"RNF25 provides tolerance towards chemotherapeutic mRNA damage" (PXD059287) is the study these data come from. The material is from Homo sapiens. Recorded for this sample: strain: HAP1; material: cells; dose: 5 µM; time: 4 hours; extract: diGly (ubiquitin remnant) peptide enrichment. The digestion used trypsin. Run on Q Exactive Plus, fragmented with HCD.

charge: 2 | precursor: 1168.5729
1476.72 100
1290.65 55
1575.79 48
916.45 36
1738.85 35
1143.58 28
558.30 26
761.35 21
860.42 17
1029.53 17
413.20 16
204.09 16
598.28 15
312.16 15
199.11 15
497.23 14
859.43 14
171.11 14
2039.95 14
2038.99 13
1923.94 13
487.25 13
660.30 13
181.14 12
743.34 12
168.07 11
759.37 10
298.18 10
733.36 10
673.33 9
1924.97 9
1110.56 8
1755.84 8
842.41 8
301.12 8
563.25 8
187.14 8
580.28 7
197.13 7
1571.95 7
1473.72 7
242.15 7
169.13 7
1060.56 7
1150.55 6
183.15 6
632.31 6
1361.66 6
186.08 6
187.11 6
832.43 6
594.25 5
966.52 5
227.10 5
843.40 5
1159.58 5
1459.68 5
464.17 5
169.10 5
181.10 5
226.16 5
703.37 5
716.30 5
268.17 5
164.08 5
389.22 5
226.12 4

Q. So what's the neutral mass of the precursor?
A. The expression (m/z − 1.00728) × 2 evaluates to 2335.131 Da.

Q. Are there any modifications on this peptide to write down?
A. Yes, as follows: a heavy SILAC label on R20.

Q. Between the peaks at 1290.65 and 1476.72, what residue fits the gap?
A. The residue matching the gap of 186.07 is tryptophan (W), residue mass 186.08.

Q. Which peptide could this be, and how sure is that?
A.
1. TPVDGQYVWFNIGSVDTFER(+6): 99%

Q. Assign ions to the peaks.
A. int. SV-H2O = 169.10, int. PV-CO = 169.13, a(2) = 171.11, b(2)-H2O = 181.10, y(1) = 181.14, int. SV = 187.11, int. PV = 197.13, b(2) = 199.11, b(3) = 298.18, int. DGQ = 301.12, int. PVD = 312.16, b(4) = 413.20, int. PVDGQ = 497.23, y(4) = 558.30, b(6)-H2O = 580.28, b(6) = 598.28, int. PVDGQY = 660.30, y(5) = 673.33, b(7)-H2O = 743.34, b(7) = 761.35, b(8)-H2O = 842.41, b(8)-NH3 = 843.40, y(7) = 859.43, b(8) = 860.42, y(8) = 916.45, y(9) = 1029.53, y(10) = 1143.58, prec-H2O^2 = 1159.58, y(11) = 1290.65, y(12) = 1476.72, y(13) = 1575.79, y(14) = 1738.85, y(16) = 1923.94, y(17) = 2038.99

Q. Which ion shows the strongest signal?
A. The ion observed at m/z 1476.72 is y(12). It represents the last 12 residues (WFNIGSVDTFER), charge 1+.

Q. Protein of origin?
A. Mitochondrial inner membrane m-AAA protease component AFG3L2 (AFG3L2, Q9Y4W6), residues 205 to 224.

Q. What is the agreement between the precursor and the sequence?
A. The computed m/z is 1168.5681; the error is therefore +4.1 ppm.

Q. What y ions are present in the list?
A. y1, y4, y5, y7, y8, y9, y10, y11, y12, y13, y14, y16 and y17.